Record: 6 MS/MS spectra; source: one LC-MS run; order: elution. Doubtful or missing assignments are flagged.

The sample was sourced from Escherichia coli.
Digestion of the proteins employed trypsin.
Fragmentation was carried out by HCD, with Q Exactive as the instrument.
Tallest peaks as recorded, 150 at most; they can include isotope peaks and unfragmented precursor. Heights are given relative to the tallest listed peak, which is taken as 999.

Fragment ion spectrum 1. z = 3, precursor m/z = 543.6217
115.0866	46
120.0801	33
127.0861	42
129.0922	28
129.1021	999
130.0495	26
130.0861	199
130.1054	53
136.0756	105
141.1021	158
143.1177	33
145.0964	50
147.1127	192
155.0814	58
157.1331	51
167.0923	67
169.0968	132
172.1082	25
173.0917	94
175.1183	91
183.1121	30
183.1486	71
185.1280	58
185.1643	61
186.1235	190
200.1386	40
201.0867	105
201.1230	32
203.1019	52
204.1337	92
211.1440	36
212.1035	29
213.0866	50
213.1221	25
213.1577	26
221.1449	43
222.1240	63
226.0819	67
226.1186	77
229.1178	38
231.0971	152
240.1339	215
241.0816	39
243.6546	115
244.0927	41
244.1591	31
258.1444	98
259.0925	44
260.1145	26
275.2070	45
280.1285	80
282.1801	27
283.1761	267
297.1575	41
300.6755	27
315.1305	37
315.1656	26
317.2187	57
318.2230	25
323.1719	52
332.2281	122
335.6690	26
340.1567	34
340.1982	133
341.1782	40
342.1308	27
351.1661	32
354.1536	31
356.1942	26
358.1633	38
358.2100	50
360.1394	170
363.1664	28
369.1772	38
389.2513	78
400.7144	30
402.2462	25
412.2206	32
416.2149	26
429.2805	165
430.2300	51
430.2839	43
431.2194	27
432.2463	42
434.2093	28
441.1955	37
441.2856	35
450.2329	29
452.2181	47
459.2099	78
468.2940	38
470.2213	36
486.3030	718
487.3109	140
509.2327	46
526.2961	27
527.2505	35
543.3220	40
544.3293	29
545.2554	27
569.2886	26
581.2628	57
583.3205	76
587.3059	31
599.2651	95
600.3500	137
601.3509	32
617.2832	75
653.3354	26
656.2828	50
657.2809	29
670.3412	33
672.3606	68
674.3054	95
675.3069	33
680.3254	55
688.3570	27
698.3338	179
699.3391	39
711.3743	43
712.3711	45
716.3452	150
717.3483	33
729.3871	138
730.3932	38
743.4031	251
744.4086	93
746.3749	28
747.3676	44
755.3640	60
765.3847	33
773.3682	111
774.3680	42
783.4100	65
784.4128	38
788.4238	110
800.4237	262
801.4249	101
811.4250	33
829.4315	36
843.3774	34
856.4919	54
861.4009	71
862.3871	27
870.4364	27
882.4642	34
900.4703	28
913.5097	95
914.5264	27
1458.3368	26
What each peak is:
- y1 +K, 147.11
- y2 +K(+57.02), 332.23
- y3 +G, 389.25
- y4 +P, 486.30
- y4++, 243.65
- y5 +N, 600.35
- y5++, 300.68
- y6 +E, 729.39
- y7 +A, 800.42
- y7++, 400.71
- y8 +I, 913.51
- b2 +EK, 258.14
- b5 +TEE, 617.28
- b6 +V, 716.35
- b7 +I, 829.43
- b8 +A, 900.47
- y1-H2O, 129.10
- y1-NH3, 130.09
- y4-H2O, 468.29
- y5-NH3, 583.32
- y6-H2O, 711.37
- y6-NH3, 712.37
- y6-H2O++, 356.19
- y7-NH3, 783.41
- b2-H2O, 240.13
- b3-H2O, 341.18
- b4-H2O, 470.22
- b5-H2O, 599.27
- b6-H2O, 698.33
- b7-H2O, 811.43
- b8-H2O, 882.46
- int. AEN, 315.13
- int. PGK(+57.02), 340.20
- int. TEE-H2O, 342.13
- int. EEV, 358.16
- int. TEE, 360.14
- int. TEEV, 459.21
- y1-H2O isotope, 130.11
- y4++ isotope, 244.16
- y4 isotope, 487.31
- y5 isotope, 601.35
- b6-H2O isotope, 699.34
- b6 isotope, 717.35
- y6 isotope, 730.39
- y7-NH3 isotope, 784.41
- y7 isotope, 801.42
Suggested sequence: EKTEEVIAENPGK(+57.02)K, likely

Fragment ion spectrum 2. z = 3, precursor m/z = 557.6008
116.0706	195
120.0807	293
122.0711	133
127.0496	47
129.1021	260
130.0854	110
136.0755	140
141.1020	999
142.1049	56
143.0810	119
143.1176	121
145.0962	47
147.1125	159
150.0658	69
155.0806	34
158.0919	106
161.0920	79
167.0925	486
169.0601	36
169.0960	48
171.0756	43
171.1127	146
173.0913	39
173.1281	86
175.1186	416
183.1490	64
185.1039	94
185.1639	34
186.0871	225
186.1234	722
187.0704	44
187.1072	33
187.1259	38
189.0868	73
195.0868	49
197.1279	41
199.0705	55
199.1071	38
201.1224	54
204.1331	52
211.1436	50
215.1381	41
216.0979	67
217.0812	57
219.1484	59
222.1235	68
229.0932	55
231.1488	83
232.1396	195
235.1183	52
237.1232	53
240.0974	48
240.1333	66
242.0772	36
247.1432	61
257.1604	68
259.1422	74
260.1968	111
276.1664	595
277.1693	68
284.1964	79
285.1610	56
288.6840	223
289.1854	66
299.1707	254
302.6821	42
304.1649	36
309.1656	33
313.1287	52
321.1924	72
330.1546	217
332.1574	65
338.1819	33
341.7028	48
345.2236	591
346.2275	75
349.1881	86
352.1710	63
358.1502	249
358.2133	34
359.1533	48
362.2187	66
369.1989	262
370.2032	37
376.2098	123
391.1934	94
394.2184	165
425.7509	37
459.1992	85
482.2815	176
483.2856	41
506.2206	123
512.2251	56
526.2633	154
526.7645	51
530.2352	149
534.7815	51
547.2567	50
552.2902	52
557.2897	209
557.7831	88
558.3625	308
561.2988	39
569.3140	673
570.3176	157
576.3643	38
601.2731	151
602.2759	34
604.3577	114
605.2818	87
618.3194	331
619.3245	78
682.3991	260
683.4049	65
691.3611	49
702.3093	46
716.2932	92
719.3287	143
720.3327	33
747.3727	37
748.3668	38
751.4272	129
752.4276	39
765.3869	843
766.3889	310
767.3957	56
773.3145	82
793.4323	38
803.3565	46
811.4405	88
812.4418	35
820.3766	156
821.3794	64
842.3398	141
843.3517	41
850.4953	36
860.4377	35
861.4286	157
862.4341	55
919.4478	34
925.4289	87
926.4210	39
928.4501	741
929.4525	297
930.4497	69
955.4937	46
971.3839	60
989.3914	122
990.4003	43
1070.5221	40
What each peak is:
- y1 +R, 175.12
- y2 +G, 232.14
- y3 +H, 369.20
- y3++, 185.10
- y4 +L, 482.28
- y5 +S, 569.31
- y5++, 285.16
- y6 +I, 682.40
- y6++, 341.70
- y7 +E, 811.44
- y9 +GS, 955.49
- y10 +D, 1070.52
- b2 +H(+57.02)Y, 358.15
- b3 +T, 459.20
- b4 +A, 530.24
- b5 +A, 601.27
- b6 +D, 716.29
- b7 +G, 773.31
- b9 +SE, 989.39
- y1-NH3, 158.09
- y3-NH3, 352.17
- y5-NH3, 552.29
- y7-H2O, 793.43
- b4-H2O, 512.23
- b8-H2O, 842.34
- b9-H2O, 971.38
- a1, 167.09
- a2, 330.15
- int. SLH, 338.18
- int. TAAD, 359.15
- immonium Y, 136.08
- y3 isotope, 370.20
- y4 isotope, 483.29
- y5 isotope, 570.32
- b5 isotope, 602.28
- y6 isotope, 683.40
- y7 isotope, 812.44
- b9 isotope, 990.40
Suggested sequence: H(+57.02)YTAADGSEISLHGR, likely / (+57.02)-HYTAADGSEISLHGR, unlikely
These differ only in where the modification sits.

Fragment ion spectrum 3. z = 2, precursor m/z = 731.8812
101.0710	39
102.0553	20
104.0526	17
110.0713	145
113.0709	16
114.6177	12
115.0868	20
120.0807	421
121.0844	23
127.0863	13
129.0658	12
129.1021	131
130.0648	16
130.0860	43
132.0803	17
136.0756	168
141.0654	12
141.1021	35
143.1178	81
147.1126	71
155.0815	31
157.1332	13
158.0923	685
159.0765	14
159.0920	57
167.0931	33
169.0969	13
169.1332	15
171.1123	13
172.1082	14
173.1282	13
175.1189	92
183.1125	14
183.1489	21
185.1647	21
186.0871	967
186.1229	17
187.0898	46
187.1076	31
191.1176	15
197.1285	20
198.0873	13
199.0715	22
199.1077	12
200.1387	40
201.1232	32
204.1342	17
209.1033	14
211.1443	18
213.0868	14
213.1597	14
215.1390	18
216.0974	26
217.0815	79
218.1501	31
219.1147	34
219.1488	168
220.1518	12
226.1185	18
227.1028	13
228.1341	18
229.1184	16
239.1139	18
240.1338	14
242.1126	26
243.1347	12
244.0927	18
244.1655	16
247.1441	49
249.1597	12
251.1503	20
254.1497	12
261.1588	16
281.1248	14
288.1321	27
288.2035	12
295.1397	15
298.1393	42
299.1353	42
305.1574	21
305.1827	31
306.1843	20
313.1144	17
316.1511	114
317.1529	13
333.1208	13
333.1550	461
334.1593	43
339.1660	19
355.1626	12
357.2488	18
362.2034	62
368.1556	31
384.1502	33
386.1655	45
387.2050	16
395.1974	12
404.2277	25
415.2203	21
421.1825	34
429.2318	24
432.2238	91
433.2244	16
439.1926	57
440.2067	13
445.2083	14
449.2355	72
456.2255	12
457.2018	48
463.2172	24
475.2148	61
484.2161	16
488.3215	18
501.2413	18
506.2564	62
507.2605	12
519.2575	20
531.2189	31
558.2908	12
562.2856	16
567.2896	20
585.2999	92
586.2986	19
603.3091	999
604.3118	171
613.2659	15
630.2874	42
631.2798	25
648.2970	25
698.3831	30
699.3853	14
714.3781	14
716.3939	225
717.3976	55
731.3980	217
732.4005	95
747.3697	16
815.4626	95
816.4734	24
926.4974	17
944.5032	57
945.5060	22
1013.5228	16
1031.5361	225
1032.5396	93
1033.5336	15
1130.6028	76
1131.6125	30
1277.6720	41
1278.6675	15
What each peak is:
- y1 +K, 147.11
- y2 +A, 218.15
- y3 +S, 305.18
- y4 +G, 362.20
- y5 +S, 449.24
- y6 +G, 506.26
- y7 +P, 603.31
- y8 +L, 716.39
- y9 +V, 815.46
- y10 +E, 944.50
- y11 +S, 1031.54
- y12 +V, 1130.60
- y13 +F, 1277.67
- b2 +(+57.02)-GA, 186.09
- b3 +F, 333.16
- b4 +V, 432.22
- b5 +S, 519.26
- b6 +E, 648.30
- b7 +V, 747.37
- y1-H2O, 129.10
- y1-NH3, 130.09
- y2-H2O, 200.14
- y2-NH3, 201.12
- y7-H2O, 585.30
- y8-H2O, 698.38
- y10-H2O, 926.50
- y11-H2O, 1013.52
- b5-H2O, 501.24
- b6-H2O, 630.29
- a2, 158.09
- a3, 305.16
- a4, 404.23
- int. PG-CO, 127.09
- int. SA-H2O, 141.07
- int. PG, 155.08
- int. SA, 159.08
- int. VS-H2O, 169.10
- int. LP-CO, 183.15
- int. VL-CO, 185.16
- int. VS, 187.11
- int. AF-CO, 191.12
- int. GSA-H2O, 198.09
- int. SE-H2O, 199.07
- int. LP, 211.14
- int. VL, 213.16
- int. GSA, 216.10
- int. SE, 217.08
- int. AF, 219.11
- int. FV-CO, 219.15
- int. EV, 229.12
- int. PGS, 242.11
- int. FV, 247.14
- int. VSE-H2O, 298.14
- int. PGSG, 299.14
- int. VSE, 316.15
- int. PGSGS, 386.17
- int. VSEV, 415.22
- int. SEVL, 429.23
- int. PGSGSA, 457.20
- int. FVSE, 463.22
- immonium E, 102.06
- immonium F, 120.08
- immonium F isotope, 121.08
- b2 isotope, 187.09
- int. FV-CO isotope, 220.15
- int. VSE isotope, 317.15
- b3 isotope, 334.16
- b4 isotope, 433.22
- y6 isotope, 507.26
- y7-H2O isotope, 586.30
- y7 isotope, 604.31
- y8-H2O isotope, 699.39
- y8 isotope, 717.40
- y9 isotope, 816.47
- y10 isotope, 945.51
- y11 isotope, 1032.54
- y12 isotope, 1131.61
- y13 isotope, 1278.67
Suggested sequence: (+57.02)-GAFVSEVLPGSGSAK, likely

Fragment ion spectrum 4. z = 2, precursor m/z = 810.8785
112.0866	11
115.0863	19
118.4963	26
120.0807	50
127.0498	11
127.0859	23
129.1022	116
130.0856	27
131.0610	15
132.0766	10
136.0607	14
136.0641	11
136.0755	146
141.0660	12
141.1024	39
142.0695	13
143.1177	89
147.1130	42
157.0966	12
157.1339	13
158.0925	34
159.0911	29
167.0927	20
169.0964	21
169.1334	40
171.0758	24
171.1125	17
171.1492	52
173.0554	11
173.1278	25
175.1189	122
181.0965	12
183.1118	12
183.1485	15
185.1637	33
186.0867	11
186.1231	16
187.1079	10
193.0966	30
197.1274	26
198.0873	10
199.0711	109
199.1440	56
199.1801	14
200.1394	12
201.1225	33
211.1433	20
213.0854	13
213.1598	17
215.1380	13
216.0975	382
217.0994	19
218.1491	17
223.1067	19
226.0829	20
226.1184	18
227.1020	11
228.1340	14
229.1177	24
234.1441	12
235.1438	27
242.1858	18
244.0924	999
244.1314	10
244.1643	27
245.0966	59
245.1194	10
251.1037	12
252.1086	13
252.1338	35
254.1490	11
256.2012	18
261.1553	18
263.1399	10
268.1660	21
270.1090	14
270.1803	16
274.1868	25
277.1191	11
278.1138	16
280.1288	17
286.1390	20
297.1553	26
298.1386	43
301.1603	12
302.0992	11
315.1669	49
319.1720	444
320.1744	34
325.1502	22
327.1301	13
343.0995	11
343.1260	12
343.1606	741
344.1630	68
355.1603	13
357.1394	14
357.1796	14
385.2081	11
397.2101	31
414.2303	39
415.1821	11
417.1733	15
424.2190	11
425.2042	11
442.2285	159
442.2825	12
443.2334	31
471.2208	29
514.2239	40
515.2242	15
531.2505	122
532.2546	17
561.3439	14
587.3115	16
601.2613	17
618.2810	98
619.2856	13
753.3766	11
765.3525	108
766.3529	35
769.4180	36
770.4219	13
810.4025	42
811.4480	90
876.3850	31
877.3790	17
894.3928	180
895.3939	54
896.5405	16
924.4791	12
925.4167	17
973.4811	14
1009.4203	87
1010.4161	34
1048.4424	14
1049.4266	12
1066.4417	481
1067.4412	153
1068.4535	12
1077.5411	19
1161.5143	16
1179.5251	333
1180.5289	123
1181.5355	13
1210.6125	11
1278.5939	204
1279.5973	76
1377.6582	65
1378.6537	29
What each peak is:
- y1 +R, 175.12
- y3 +GS, 319.17
- y5 +PD, 531.25
- y6 +S, 618.28
- y7 +F, 765.35
- y8 +E, 894.39
- y9 +D, 1009.42
- y10 +G, 1066.44
- y11 +L, 1179.53
- y12 +V, 1278.59
- y13 +V, 1377.66
- b2 +(+57.02)-GE, 244.09
- b3 +V, 343.16
- b4 +V, 442.23
- y1-NH3, 158.09
- y3-H2O, 301.16
- y4-NH3, 417.17
- y5-NH3, 514.22
- y6-NH3, 601.26
- y8-H2O, 876.39
- y11-H2O, 1161.51
- b2-H2O, 226.08
- b3-H2O, 325.15
- b4-H2O, 424.22
- a2, 216.10
- a3, 315.17
- int. LG-CO, 143.12
- int. LG, 171.11
- int. VV-CO, 171.15
- int. GD, 173.06
- int. VL-CO, 185.16
- int. VV, 199.14
- int. EV-CO, 201.12
- int. PD, 213.09
- int. VL, 213.16
- int. EV, 229.12
- int. PDG, 270.11
- int. VLG, 270.18
- int. EF, 277.12
- int. LGD, 286.14
- int. GDE, 302.10
- int. SPDG, 357.14
- int. VLGD, 385.21
- int. LGDE, 415.18
- immonium R-NH3, 112.09
- immonium F, 120.08
- a2 isotope, 217.10
- b2 isotope, 245.10
- y3 isotope, 320.17
- b3 isotope, 344.16
- b4 isotope, 443.23
- y5-NH3 isotope, 515.22
- y5 isotope, 532.25
- y6 isotope, 619.29
- y7 isotope, 766.35
- y8 isotope, 895.39
- y9 isotope, 1010.42
- y10 isotope, 1067.44
- y10 2nd isotope, 1068.45
- y11 isotope, 1180.53
- y11 2nd isotope, 1181.54
- y12 isotope, 1279.60
- y13 isotope, 1378.65
Suggested sequence: (+57.02)-GEVVLGDEFSPDGSR, likely

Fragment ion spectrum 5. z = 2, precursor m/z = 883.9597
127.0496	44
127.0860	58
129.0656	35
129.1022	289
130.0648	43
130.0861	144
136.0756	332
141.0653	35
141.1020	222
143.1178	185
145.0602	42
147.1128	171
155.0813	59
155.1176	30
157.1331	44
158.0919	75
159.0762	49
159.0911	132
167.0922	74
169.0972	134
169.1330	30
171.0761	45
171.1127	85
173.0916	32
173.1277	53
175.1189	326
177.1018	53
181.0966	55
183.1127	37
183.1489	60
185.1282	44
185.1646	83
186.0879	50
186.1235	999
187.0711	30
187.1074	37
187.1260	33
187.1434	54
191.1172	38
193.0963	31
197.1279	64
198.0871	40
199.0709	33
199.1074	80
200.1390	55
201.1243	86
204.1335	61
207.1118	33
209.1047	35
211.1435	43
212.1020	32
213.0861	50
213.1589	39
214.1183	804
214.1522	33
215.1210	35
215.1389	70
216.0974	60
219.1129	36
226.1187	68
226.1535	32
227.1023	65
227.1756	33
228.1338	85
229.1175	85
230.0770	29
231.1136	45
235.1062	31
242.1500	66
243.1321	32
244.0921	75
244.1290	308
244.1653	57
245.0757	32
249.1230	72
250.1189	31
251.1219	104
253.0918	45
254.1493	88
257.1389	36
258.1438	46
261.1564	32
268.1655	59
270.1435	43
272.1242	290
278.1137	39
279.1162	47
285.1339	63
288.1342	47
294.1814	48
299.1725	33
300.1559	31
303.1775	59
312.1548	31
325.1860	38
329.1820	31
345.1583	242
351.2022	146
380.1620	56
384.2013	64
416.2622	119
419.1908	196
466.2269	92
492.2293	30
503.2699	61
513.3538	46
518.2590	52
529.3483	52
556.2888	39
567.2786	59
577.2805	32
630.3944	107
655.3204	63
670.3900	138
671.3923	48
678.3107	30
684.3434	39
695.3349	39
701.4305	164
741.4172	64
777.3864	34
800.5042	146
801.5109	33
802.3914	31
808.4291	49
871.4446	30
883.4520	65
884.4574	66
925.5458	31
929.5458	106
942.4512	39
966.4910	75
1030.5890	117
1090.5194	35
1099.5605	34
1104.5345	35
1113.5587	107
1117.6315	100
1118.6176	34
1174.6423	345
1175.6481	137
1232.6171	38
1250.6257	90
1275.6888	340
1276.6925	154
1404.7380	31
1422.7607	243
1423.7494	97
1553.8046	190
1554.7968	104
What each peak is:
- y1 +R, 175.12
- y2 +Q, 303.18
- y3 +L, 416.26
- y4 +L, 529.35
- y5 +T, 630.39
- y6 +A, 701.43
- y7 +V, 800.50
- y8 +E, 929.55
- y9 +T, 1030.59
- y10 +S, 1117.63
- y11 +G, 1174.64
- y12 +T, 1275.69
- y13 +F, 1422.76
- y14 +M, 1553.80
- b2 +(+57.02)-GV, 214.12
- b3 +M, 345.16
- b4 +F, 492.23
- y1-NH3, 158.09
- y13-H2O, 1404.74
- a2, 186.12
- int. GS-H2O, 127.05
- int. TG-H2O, 141.07
- int. VA-CO, 143.12
- int. GS, 145.06
- int. AT-H2O, 155.08
- int. TG, 159.08
- int. VA, 171.11
- int. AT, 173.09
- int. TL-CO, 187.14
- int. TL-H2O, 197.13
- int. EV-CO, 201.12
- int. TL, 215.14
- int. LL, 227.18
- int. EV, 229.12
- int. FT-H2O, 231.11
- int. LQ, 242.15
- int. FT, 249.12
- int. MF-CO, 251.12
- int. MF, 279.12
- int. EVA, 300.16
- int. MFT, 380.16
- a2 isotope, 187.13
- b2 isotope, 215.12
- y7 isotope, 801.51
- y11 isotope, 1175.65
- y12 isotope, 1276.69
- y14 isotope, 1554.80
Suggested sequence: (+57.02)-GVMFTGSTEVATLLQR, likely

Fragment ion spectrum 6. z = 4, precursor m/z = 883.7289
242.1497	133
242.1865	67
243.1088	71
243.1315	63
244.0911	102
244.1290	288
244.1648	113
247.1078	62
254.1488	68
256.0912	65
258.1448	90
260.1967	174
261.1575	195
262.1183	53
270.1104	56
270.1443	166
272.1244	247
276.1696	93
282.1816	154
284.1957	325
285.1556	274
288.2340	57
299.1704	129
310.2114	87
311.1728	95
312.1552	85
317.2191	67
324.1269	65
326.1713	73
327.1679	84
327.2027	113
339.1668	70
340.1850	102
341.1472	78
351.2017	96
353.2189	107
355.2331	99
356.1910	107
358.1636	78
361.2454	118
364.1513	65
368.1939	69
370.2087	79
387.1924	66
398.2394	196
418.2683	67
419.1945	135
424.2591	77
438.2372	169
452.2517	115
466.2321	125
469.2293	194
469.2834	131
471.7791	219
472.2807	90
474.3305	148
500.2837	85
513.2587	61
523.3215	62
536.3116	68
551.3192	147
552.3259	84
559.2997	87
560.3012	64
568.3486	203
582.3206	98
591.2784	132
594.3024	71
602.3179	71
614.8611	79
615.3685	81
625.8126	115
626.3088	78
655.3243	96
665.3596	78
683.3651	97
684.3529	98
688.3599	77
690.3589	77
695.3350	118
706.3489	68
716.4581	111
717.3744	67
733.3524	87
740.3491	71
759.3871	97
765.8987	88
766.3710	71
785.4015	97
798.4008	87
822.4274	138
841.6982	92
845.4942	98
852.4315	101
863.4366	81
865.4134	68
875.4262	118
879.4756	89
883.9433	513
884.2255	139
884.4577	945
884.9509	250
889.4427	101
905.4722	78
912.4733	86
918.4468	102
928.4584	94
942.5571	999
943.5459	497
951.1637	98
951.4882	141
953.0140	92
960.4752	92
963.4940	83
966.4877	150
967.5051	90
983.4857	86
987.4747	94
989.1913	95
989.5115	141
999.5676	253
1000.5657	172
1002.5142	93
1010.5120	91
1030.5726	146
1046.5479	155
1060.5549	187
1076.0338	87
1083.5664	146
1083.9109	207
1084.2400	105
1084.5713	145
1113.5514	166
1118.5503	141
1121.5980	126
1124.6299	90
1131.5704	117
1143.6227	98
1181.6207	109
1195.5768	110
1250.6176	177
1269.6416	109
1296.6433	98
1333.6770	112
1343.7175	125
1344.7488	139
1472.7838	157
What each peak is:
- y2 +LK, 260.20
- y3 +T, 361.25
- y4 +L, 474.33
- y6 +LE, 716.46
- y7 +E, 845.49
- y8 +P, 942.56
- y8++, 471.78
- y12, 1343.72
- y13 +E, 1472.78
- y23++, 1333.68
- y23+++, 889.44
- y24+++ +K(+57.02), 951.16
- y28+++, 1083.57
- b3 +VAI, 284.20
- b4 +A, 355.23
- b5 +N, 469.28
- b6 +V, 568.35
- b10, 1124.63
- b18++, 1030.57
- y2-H2O, 242.19
- b5-NH3, 452.25
- b6-NH3, 551.32
- b11-H2O++, 582.32
- parent-NH3++++, 879.48
- int. ANV, 285.16
- int. IAN, 299.17
- int. NVL, 327.20
- int. PEL, 340.19
- int. IED, 358.16
- int. AIAN, 370.21
- int. IANV, 398.24
- int. PELE, 469.23
- int. PELELT, 683.37
- y8++ isotope, 472.28
- b6-NH3 isotope, 552.33
Suggested sequence: VAIANVLK(+57.02)EEGFIEDFKVEGDTKPELELTLK, possible / VAIANVLKEEGFIEDFK(+57.02)VEGDTKPELELTLK, unlikely
These differ only in where the modification sits.